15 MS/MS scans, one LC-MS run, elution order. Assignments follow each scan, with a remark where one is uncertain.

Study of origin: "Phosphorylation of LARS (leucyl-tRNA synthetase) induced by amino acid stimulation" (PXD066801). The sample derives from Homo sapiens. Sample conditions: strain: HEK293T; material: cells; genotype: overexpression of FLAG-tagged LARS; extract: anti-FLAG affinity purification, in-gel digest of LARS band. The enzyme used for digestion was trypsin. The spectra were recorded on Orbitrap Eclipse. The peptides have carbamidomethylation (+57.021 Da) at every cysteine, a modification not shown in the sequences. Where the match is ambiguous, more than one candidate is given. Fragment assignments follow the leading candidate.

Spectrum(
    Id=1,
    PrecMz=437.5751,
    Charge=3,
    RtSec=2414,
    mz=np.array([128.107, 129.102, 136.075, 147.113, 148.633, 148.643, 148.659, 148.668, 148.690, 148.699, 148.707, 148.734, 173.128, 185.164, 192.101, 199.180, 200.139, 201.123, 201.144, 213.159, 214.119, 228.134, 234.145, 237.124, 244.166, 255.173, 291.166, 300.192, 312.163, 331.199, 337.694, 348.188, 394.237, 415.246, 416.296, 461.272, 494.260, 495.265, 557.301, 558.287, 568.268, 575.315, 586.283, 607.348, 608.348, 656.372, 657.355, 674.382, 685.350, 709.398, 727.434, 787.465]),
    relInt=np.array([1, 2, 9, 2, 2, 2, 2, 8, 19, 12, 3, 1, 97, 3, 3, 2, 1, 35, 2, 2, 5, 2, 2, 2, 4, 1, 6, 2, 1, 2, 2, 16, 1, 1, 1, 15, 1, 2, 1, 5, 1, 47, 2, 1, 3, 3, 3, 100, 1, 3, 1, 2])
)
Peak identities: {"y1 +K": 147.113, "y5": 575.315, "y6 +V": 674.382, "y6^2": 337.694, "y7 +I": 787.465, "y7^2": 394.237, "y1-H2O": 129.102, "y5-H2O": 557.301, "y5-NH3": 558.287, "y6-H2O": 656.372, "y6-NH3": 657.355, "imm Y": 136.075}
Putative peptide: GRYFIVEADIK (90%)
Modified residues: none
Cleavages seen: 4 of 10
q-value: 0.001
Order taken from the database: G1-F4, E7-I10

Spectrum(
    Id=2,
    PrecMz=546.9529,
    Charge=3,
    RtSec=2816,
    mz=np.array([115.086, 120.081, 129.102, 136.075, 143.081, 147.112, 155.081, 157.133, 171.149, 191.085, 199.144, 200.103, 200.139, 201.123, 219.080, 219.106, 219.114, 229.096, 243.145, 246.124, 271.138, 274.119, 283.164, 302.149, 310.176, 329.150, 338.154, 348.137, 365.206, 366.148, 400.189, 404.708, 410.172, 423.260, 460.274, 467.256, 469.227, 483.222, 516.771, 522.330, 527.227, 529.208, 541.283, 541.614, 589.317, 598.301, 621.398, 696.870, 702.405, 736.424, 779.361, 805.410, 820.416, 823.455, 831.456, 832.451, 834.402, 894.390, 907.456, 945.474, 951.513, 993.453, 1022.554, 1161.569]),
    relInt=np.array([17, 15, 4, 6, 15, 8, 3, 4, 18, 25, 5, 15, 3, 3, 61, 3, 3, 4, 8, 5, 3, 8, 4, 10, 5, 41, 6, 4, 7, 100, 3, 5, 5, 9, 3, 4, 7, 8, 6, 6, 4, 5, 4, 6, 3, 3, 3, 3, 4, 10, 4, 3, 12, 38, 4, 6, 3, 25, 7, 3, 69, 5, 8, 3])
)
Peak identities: {"y1 +K": 147.112, "y4 +ALE": 460.274, "y5 +E": 589.317, "y6 +L": 702.405, "y7 +E": 831.456, "y8 +N": 945.474, "y10 +SE": 1161.569, "b3 +RAH": 365.206, "b5^2 +LS": 283.164, "b7^2 +EN": 404.708, "b8^2 +E": 469.227, "y1-H2O": 129.102, "b9-H2O^2": 516.771, "precursor-NH3^3": 541.283, "precursor-NH3^3 iso1": 541.614}
Putative peptide: RAHLSENELEALEK (90%)
Modified residues: none
Cleavages seen: 9 of 13
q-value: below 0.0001
Order taken from the database: R1-H3, A11-E13
Another precursor seems to contribute: AAGASDVVLYK (2+), giving b2 143.081, b3 200.103, b4 271.138, y2 310.176, y3 423.260, y4 522.330, y5 621.398, y6 736.424, y7 823.455, y9 951.513, y10 1022.554

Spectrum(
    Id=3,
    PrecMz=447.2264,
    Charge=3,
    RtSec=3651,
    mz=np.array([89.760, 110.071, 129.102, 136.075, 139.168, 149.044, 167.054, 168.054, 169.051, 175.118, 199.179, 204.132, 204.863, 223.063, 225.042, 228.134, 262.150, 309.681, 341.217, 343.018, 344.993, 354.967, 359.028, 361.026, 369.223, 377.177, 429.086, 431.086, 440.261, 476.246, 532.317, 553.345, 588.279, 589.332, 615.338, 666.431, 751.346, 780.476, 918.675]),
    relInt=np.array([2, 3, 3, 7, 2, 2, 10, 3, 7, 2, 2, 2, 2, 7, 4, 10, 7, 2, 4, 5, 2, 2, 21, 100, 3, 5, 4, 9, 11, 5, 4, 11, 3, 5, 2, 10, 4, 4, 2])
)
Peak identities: {"y1 +R": 175.118, "y2 +S": 262.150, "y3 +D": 377.177, "y4 +V": 476.246, "y5 +L": 589.332, "b5": 588.279, "b6 +Y": 751.346, "imm Y": 136.075}
Putative peptide: KGDTWYLVDSR (90%)
Modified residues: none
Cleavages seen: 6 of 10
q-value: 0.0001
Order taken from the database: K1-W5
Another precursor seems to contribute: INLIAPPR (2+), giving b2 228.134, b3 341.217, y3 369.223, y4 440.261, y5 553.345, y6 666.431, y7 780.476

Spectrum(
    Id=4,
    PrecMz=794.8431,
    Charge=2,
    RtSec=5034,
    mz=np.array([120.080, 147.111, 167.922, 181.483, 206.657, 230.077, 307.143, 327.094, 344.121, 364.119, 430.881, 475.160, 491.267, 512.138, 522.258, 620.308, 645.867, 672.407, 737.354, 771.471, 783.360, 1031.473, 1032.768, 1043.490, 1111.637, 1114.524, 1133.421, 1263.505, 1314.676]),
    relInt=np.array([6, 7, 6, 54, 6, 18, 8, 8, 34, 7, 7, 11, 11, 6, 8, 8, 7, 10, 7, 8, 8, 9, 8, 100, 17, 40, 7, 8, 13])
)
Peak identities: {"y1 +K": 147.111, "y2 +C": 307.143, "y4 +AL": 491.267, "y5 +E": 620.308, "y6 +Y": 783.360, "y8 +PY": 1043.490, "y9 +A": 1114.524, "b2 +DN": 230.077, "b3 +N": 344.121, "b4 +M": 475.160, "b3-NH3": 327.094, "PYYEAL internal": 737.354}
Putative peptide: DNNMAPYYEALCK (99%)
Modified residues: only the fixed ones
Cleavages seen: 9 of 12
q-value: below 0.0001
Order taken from the database: D1-N2, P6-Y7, A10-L11

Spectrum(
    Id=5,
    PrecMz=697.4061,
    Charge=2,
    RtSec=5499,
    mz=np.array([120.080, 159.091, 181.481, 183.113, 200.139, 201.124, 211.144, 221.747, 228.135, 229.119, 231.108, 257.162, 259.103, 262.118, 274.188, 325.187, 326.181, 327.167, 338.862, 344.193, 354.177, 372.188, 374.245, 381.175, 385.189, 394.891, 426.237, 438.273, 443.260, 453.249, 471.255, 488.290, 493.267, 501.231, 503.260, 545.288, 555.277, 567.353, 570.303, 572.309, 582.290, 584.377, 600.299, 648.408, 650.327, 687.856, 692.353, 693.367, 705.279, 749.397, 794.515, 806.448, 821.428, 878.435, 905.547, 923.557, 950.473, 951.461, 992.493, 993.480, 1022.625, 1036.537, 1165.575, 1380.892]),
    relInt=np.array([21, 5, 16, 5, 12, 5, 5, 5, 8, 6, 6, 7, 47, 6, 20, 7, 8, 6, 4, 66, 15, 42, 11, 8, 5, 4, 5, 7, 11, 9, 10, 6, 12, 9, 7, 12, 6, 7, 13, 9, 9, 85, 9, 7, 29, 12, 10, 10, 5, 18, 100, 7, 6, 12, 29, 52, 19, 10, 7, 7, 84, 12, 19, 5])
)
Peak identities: {"y5": 584.377, "y7 +PI": 794.515, "y8 +E": 923.557, "y9 +V": 1022.625, "b4": 259.103, "b5 +I": 372.188, "b6 +V": 471.255, "b7 +E": 600.299, "y5-NH3": 567.353, "y8-H2O": 905.547, "b5-H2O": 354.177, "b6-H2O": 453.249, "b7-H2O": 582.290, "a4": 231.108, "a5": 344.193, "a6": 443.260, "LN-CO internal": 200.139, "VE-CO internal": 201.124, "PI internal": 211.144, "LN internal": 228.135, "VE internal": 229.119, "PLN internal": 325.187, "IPLN internal": 438.273, "PIPLNI internal": 648.408}
Putative peptide: SGGGIVEPIPLNIK (90%)
Modified residues: none
Cleavages seen: 5 of 13
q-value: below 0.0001
Order taken from the database: S1-G4, P8-I9, P10-K14

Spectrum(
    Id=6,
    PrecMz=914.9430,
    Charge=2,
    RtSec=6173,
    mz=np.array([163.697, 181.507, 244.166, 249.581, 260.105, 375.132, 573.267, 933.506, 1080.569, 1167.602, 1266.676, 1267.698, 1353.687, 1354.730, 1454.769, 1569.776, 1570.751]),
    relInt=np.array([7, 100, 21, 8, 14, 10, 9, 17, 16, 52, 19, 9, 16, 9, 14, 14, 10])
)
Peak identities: {"y2 +PK": 244.166, "y8": 933.506, "y9 +F": 1080.569, "y10 +S": 1167.602, "y11 +V": 1266.676, "y12 +S": 1353.687, "y13 +T": 1454.769, "y14 +D": 1569.776, "b2 +MQ": 260.105, "b3 +D": 375.132}
Putative peptide: MQDTSVSFGYQLDLPK (99%)
Modified residues: none
Cleavages seen: 8 of 15
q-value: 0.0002
Order taken from the database: M1-Q2, G9-L14, P15-K16

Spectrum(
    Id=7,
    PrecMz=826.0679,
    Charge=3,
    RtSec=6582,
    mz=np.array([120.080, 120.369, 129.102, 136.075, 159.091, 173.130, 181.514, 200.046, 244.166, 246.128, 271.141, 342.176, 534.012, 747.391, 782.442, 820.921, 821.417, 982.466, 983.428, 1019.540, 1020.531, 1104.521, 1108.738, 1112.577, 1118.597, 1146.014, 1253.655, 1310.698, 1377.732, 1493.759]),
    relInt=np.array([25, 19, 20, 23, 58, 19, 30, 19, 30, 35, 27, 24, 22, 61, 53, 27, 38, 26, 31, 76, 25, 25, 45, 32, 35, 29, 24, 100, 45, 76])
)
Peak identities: {"y9": 1019.540, "y10 +V": 1118.597, "y13 +PMF": 1493.759, "y13^2": 747.391, "y14^2 +F": 820.921, "y16^2 +CY": 982.466, "b8": 983.428, "y1-H2O": 129.102, "imm F": 120.080, "imm Y": 136.075, "y14^2 iso1": 821.417}
Putative peptide: LGVENCYFPMFVSQSALEKEK (90%)
Modified residues: only the fixed ones
Cleavages seen: 5 of 20
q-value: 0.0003
Order taken from the database: L1-N5, C6-Y7, P9-F11, S13-K21

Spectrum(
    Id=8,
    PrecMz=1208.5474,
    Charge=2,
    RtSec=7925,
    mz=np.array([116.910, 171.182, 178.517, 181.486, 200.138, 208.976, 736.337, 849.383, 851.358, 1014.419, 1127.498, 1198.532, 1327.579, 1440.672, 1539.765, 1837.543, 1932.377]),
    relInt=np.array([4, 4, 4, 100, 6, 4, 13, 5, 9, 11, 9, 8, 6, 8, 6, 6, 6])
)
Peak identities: {"y7": 736.337, "y8 +D": 851.358, "y9 +Y": 1014.419, "y10 +L": 1127.498, "y11 +A": 1198.532, "y12 +E": 1327.579, "y13 +L": 1440.672, "y14 +V": 1539.765, "a2": 200.138}
Putative peptide: NLQTCMEVLEALYDGSLGDCK (90%)
Modified residues: only the fixed ones
Cleavages seen: 8 of 20
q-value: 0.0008
Order taken from the database: N1-E7, G15-K21

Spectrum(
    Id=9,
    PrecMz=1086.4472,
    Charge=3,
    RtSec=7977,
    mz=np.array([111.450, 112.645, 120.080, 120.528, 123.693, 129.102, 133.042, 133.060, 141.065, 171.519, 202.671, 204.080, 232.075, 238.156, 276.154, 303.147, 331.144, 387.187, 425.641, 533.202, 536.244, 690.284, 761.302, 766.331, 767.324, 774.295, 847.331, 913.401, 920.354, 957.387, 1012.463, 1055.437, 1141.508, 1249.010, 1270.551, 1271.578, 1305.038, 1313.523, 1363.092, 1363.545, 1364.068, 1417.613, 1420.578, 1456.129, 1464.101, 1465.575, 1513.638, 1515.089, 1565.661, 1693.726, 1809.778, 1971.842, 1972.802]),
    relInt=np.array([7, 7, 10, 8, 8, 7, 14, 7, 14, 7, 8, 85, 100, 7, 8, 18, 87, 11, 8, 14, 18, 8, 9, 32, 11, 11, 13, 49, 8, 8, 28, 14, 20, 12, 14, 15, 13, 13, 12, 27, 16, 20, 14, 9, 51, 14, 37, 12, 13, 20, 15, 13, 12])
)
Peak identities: {"y2 +EK": 276.154, "y4 +ME": 536.244, "y6 +TE": 766.331, "y7 +F": 913.401, "y8 +V": 1012.463, "y9 +E": 1141.508, "y10 +E": 1270.551, "y11 +F": 1417.613, "y13 +EF": 1693.726, "y15 +YD": 1971.842, "y19^2": 1249.010, "y20^2 +E": 1313.523, "y21^2 +V": 1363.092, "y22^2 +D": 1420.578, "y23^2 +S": 1464.101, "y24^2 +V": 1513.638, "b2 +CA": 232.075, "b3 +V": 331.144, "b5 +SD": 533.202, "b7 +VE": 761.302, "b14^2": 847.331, "y1-H2O": 129.102, "y3-H2O": 387.187, "y20-NH3^2": 1305.038, "b13-NH3^2": 774.295, "a1": 133.042, "a2": 204.080, "a3": 303.147, "imm F": 120.080}
Putative peptide: CAVSDVEMQEHYDEFFEEVFTEMEEK (99%)
Modified residues: only the fixed ones
Cleavages seen: 17 of 25
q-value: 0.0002
Order taken from the database: C1-A2, M8-H11, Y12-D13, T21-E22, M23-E24, E25-K26

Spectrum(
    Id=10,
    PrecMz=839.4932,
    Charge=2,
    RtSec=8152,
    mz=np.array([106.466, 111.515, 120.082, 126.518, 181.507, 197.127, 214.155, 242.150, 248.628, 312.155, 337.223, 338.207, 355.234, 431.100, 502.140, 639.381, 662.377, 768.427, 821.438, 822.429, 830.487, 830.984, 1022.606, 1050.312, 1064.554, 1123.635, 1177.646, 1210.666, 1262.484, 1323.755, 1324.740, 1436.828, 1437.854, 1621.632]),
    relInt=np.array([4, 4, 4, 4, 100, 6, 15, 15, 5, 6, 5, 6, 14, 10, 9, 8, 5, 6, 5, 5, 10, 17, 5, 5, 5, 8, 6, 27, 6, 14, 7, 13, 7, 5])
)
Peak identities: {"y5": 639.381, "y6 +E": 768.427, "y9 +ELL": 1123.635, "y10 +S": 1210.666, "y11 +L": 1323.755, "y11^2": 662.377, "y12 +L": 1436.828, "b2 +QL": 242.150, "b3 +L": 355.234, "b3-H2O": 337.223, "b3-NH3": 338.207, "a2": 214.155, "precursor-H2O^2": 830.487, "precursor-NH3^2": 830.984}
Putative peptide: QLLLSELLEHLLEK (90%)
Modified residues: none
Cleavages seen: 6 of 13
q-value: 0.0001
Order taken from the database: Q1-L2, E6-L8, H10-K14

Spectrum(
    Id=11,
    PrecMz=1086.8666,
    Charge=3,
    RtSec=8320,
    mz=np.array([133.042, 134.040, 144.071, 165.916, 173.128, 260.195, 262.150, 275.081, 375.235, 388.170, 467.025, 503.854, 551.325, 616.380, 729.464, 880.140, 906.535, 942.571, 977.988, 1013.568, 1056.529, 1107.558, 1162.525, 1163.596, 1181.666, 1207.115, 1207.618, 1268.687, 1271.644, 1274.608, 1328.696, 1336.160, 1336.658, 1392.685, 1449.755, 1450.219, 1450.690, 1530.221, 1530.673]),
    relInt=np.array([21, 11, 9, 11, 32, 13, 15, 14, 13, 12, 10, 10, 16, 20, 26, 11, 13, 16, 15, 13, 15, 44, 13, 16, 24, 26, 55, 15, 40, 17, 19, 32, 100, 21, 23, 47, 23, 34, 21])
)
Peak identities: {"y2 +LK": 260.195, "y5 +SGF": 551.325, "y8 +LEI": 906.535, "y10 +FQ": 1181.666, "y11 +S": 1268.687, "y19^2": 1056.529, "y21^2 +IT": 1163.596, "y22^2 +S": 1207.115, "y23^2 +E": 1271.644, "y24^2 +E": 1336.160, "y25^2 +L": 1392.685, "a2": 173.128, "imm C(cam)": 133.042, "y22^2 iso1": 1207.618}
Putative peptide: SLCNLEESITSAGRDDLESFQLEISGFLK (90%)
Modified residues: only the fixed ones
Cleavages seen: 11 of 28
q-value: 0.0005
Order taken from the database: S1-N4, I9-T10, S11-E18, F20-Q21, L22-I24, S25-F27, L28-K29

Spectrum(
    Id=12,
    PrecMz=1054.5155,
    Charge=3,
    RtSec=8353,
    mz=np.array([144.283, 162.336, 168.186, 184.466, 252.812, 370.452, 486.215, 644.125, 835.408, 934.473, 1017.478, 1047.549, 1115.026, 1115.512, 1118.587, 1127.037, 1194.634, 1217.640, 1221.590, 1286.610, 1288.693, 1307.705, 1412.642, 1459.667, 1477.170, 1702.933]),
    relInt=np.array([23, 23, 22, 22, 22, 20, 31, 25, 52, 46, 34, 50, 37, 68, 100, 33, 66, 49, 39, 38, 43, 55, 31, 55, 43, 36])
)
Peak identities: {"y6": 835.408, "y7 +V": 934.473, "y8 +L": 1047.549, "y9 +A": 1118.587, "y11 +AV": 1288.693, "b13": 1459.667, "PSTEA internal": 486.215}
Putative peptide: MANLM(ox)GIEFHGELPSTEAVALVLEEMWK (75%) or M(ox)ANLMGIEFHGELPSTEAVALVLEEMWK (15%)

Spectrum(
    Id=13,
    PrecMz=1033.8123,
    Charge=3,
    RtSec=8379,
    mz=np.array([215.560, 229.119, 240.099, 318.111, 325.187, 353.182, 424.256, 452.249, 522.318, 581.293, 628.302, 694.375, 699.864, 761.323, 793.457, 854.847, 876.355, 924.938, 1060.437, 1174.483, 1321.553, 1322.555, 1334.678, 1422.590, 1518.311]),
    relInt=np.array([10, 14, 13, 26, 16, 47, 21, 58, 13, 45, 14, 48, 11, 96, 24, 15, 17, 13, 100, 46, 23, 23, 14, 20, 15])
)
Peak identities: {"y6": 761.323, "y7 +D": 876.355, "y9 +PS": 1060.437, "y10 +N": 1174.483, "y11 +F": 1321.553, "y12 +T": 1422.590, "b2 +(pyro)-QQ": 240.099, "b3 +L": 353.182, "b4 +V": 452.249, "b5 +E": 581.293, "b6 +L": 694.375, "b7 +V": 793.457, "a3": 325.187, "a4": 424.256, "VE internal": 229.119, "y11 iso1": 1322.555}
Putative peptide: (pyro)-QQLVELVAEQADLEQTFNPSDPDCVDR (90%)
Modified residues: cyclisation to pyroglutamate on the N-terminus
Cleavages seen: 12 of 26
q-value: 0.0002
Order taken from the database: Q1-Q2, A8-Q15, P19-S20, P22-R27

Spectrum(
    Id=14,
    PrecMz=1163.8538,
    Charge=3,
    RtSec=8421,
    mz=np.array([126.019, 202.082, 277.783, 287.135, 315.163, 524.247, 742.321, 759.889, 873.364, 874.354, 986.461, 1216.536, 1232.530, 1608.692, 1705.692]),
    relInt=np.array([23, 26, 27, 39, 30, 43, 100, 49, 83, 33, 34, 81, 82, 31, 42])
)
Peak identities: {"y4": 524.247, "y6 +SM": 742.321, "y7 +M": 873.364, "y8 +I": 986.461, "y10 +TE": 1216.536, "y14": 1705.692, "b2 +SN": 202.082, "b3 +L": 315.163, "y2-NH3": 287.135}
Putative peptide: SNLFEDATSALVTGQSYENM(ox)VTEIMSMGYER (90%)
Modified residues: oxidation on M20
Cleavages seen: 8 of 30
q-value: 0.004
Order taken from the database: S1-N2, F4-Y17, E18-V21, T22-E23, S26-M27, G28-R31

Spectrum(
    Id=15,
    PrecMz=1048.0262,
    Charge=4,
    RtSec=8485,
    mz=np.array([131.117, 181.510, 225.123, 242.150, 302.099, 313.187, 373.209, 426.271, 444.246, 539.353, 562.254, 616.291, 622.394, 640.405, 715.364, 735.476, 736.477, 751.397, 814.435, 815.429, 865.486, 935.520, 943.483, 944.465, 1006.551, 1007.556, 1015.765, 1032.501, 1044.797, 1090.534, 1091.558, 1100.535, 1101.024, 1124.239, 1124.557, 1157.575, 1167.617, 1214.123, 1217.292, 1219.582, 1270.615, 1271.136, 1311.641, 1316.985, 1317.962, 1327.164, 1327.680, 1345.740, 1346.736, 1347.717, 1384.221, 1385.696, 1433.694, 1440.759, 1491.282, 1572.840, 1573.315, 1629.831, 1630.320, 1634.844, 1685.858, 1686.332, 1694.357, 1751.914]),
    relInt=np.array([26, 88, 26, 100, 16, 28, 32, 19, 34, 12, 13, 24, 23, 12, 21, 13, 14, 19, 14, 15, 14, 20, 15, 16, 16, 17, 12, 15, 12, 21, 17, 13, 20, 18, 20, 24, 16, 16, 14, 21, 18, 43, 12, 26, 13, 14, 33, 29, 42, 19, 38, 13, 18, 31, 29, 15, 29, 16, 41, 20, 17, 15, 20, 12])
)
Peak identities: {"y3 +PEK": 373.209, "y4 +A": 444.246, "y6 +GD": 616.291, "y7 +V": 715.364, "y8 +V": 814.435, "y9 +E": 943.483, "y10 +F": 1090.534, "y11 +E": 1219.582, "y13 +DV": 1433.694, "y20^2": 1100.535, "y23^2 +NIL": 1270.615, "y24^2 +I": 1327.164, "y29^2": 1629.831, "b2 +LQ": 242.150, "b3 +A": 313.187, "b2-NH3": 225.123, "ADD internal": 302.099, "y29^2 iso1": 1630.320}
Putative peptide: LQADDFLQDYTLLINILHSEDLGKDVEFEVVGDAPEK (90%)
Modified residues: none
Cleavages seen: 15 of 36
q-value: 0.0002
Order taken from the database: L1-Q2, D4-Q8, D9-L13, N15-L17, H18-K24, D25-V26, G32-D33, P35-K37
Another precursor seems to contribute: AVAALLTIPEAEKSPLMSEFQSQISSNPELAAIFESIQK (4+), giving b5 426.271, b6 539.353, b7 640.405, y6 751.397, y8 935.520, y12 1345.740